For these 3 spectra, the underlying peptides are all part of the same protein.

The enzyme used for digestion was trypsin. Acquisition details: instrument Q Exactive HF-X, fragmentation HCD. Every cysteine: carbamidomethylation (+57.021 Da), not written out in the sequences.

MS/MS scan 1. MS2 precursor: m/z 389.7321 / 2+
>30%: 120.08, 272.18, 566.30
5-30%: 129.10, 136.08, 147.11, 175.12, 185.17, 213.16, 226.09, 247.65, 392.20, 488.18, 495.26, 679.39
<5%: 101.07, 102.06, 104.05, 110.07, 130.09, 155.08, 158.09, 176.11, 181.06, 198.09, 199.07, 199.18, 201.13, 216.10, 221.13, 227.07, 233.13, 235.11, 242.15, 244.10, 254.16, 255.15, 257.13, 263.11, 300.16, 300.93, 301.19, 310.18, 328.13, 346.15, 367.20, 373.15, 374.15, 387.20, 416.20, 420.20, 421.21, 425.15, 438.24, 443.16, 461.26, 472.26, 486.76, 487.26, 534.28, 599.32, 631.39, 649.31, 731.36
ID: VLAGAGYK
Certainty: very high
Explained peaks: 129.10 [y1-H2O]; 130.09 [y1-NH3]; 136.08 [imm Y]; 147.11 [y1]; 185.17 [a2]; 213.16 [b2]; 242.15 [int. LAG]; 257.13 [int. AGAG]; 310.18 [y2]; 367.20 [y3]; 438.24 [y4]; 495.26 [y5]; 566.30 [y6]; 679.39 [y7]

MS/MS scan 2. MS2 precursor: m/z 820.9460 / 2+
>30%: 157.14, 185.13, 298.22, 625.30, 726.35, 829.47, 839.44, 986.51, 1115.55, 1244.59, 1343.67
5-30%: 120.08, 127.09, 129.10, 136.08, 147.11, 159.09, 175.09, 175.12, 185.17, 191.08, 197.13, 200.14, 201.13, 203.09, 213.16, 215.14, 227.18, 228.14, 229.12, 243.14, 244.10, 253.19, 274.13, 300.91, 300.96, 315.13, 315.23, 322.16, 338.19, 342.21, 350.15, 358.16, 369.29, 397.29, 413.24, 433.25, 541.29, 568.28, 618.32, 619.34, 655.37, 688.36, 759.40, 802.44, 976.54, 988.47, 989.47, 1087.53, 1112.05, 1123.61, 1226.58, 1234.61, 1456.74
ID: AILVEEFITGTEYR
Certainty: very high
Explained peaks: 120.08 [imm F]; 136.08 [imm Y]; 157.14 [a2]; 175.12 [y1]; 185.13 [b2]; 185.17 [int. LV-CO]; 197.13 [int. IT-H2O]; 201.13 [int. VE-CO]; 213.16 [int. LV]; 215.14 [int. IT]; 227.18 [int. IL]; 229.12 [int. VE]; 298.22 [b3]; 338.19 [y2]; 342.21 [int. LVE]; 358.16 [int. VEE]; 369.29 [a4]; 397.29 [b4]; 568.28 [y4]; 625.30 [y5]; 655.37 [b6]; 726.35 [y6]; 802.44 [b7]; 839.44 [y7]; 986.51 [y8]; 1115.55 [y9]; 1226.58 [y10-H2O]; 1244.59 [y10]; 1343.67 [y11]; 1456.74 [y12]

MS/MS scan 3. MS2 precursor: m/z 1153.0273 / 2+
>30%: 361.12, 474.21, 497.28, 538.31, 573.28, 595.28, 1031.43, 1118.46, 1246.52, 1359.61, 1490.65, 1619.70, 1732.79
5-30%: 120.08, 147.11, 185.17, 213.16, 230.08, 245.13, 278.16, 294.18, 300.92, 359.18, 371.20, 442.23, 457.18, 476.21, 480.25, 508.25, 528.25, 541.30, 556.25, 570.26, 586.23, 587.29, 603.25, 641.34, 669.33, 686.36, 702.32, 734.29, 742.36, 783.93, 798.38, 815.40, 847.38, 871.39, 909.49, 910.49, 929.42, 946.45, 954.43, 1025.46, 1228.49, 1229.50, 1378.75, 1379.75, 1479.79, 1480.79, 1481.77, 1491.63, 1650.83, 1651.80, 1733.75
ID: LVDNMLEMLQSCEFSTEMK
Certainty: very high
Explained peaks: 120.08 [imm F]; 147.11 [y1]; 185.17 [a2]; 213.16 [b2]; 230.08 [int. DN]; 278.16 [y2]; 359.18 [int. NML]; 361.12 [int. DNM]; 442.23 [b4]; 474.21 [int. DNML]; 508.25 [y4]; 556.25 [b5-NH3]; 573.28 [b5]; 595.28 [y5]; 669.33 [b6-NH3]; 686.36 [b6]; 742.36 [y6]; 798.38 [b7-NH3]; 815.40 [b7]; 871.39 [y7]; 929.42 [b8-NH3]; 946.45 [b8]; 1031.43 [y8]; 1118.46 [y9]; 1229.50 [y10-NH3]; 1246.52 [y10]; 1359.61 [y11]; 1490.65 [y12]; 1619.70 [y13]; 1732.79 [y14]

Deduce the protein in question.
Glutathione biosynthesis bifunctional protein GshAB (gshAB, A0AAW9KDN7, Carnobacterium maltaromaticum).

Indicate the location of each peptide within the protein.
LVDNMLEMLQSCEFSTEMK (354-372), VLAGAGYK (496-503), AILVEEFITGTEYR (566-579).

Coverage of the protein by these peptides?
Of the 758 residues in the protein, the peptides cover 41, or 5%.